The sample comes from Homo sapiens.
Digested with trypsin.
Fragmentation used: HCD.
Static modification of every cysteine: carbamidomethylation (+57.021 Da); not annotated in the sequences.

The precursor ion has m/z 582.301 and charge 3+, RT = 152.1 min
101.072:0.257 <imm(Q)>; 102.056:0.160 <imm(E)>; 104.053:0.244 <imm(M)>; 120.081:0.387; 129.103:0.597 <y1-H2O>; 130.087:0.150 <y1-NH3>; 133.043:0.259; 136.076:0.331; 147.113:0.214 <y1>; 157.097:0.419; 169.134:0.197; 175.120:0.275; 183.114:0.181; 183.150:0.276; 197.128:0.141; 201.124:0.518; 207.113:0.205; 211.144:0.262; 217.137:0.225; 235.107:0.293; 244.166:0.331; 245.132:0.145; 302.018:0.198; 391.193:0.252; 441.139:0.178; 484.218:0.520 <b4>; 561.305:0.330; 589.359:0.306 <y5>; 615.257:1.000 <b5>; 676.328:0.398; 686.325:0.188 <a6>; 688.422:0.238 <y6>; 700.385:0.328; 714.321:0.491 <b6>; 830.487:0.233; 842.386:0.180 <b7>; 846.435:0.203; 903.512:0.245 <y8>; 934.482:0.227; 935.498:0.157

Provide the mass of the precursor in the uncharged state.
1743.881 Da, found by subtracting 1.00728 from the m/z and multiplying the difference by 3.

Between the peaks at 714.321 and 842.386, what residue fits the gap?
The gap comes to 128.065. The residue that fits is glutamine (Q), residue mass 128.059.

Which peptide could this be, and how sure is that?
RDPDMVQNTVSELIK
Match probability: 0.99